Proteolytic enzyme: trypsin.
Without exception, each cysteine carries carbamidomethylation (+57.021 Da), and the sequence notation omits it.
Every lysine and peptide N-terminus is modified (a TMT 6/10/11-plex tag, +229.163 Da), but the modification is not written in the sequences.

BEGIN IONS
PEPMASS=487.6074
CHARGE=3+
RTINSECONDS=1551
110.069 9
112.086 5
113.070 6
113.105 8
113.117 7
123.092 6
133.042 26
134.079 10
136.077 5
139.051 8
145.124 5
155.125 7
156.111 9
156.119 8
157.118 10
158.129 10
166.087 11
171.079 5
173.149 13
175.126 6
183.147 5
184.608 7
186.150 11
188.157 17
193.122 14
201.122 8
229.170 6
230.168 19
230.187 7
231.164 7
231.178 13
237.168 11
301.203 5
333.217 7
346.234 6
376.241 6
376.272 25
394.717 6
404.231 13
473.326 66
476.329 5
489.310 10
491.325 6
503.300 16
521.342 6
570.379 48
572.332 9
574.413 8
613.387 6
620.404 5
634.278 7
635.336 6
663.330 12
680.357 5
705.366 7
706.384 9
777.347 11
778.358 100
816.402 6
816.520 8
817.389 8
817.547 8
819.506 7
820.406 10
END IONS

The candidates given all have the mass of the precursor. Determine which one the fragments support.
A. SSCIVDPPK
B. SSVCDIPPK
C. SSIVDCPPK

B, peptide SSVCDIPPK. Totals of matched b and y ions: 5 for A, 8 for B and 5 for C.

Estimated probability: 0.99
Matched peaks:
m/z 376.272: y1 +K
m/z 473.326: y2 +P
m/z 237.168: y2^2
m/z 570.379: y3 +P
m/z 404.231: b2 +SS
m/z 503.300: b3 +V
m/z 663.330: b4 +C
m/z 778.358: b5 +D
m/z 376.241: a2
m/z 635.336: a4
m/z 133.042: imm. C(cam)
m/z 230.168: whole tag